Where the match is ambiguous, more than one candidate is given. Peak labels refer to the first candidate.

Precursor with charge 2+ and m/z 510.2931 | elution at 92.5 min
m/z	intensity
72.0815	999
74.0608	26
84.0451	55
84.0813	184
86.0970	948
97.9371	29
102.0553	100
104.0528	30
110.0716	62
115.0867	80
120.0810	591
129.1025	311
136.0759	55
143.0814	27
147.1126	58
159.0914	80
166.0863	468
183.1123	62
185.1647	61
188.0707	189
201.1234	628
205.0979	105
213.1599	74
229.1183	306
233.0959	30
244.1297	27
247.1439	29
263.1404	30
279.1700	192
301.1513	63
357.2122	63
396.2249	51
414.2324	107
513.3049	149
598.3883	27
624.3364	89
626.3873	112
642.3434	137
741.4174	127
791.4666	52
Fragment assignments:
y1: 166.0863
y2: 279.1700
y7: 791.4666
b2: 229.1183
b6: 642.3434
b7: 741.4174
b6-H2O: 624.3364
a2: 201.1234
internal IV-CO: 185.1647
internal IV: 213.1599
internal DK: 244.1297
internal GDK: 301.1513
internal DKI: 357.2122
internal GDKI: 414.2324
imm V: 72.0815
imm E-H2O: 84.0451
imm K-NH3: 84.0813
imm L/I: 86.0970
imm E: 102.0553
imm F: 120.0810
Hits: {"VEGDKIVLF": "very likely, 95%"}
Modified residues: none
Chemical formula: C48H78N10O14
Theoretical neutral mass: 1018.5699 Da
Source protein: Protein disulfide-isomerase (NEMVEDRAFT_v1g118540, A7SHH5)
Position in protein: 194-202
Species: Nematostella vectensis
Measured neutral mass: 1018.572 Da
Order taken from the database: V1-E2, G3-I6

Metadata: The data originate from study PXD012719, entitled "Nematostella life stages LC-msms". The sample under study is from Nematostella vectensis. The enzyme used for digestion was trypsin. The spectra come from Q Exactive, and fragmentation was by HCD.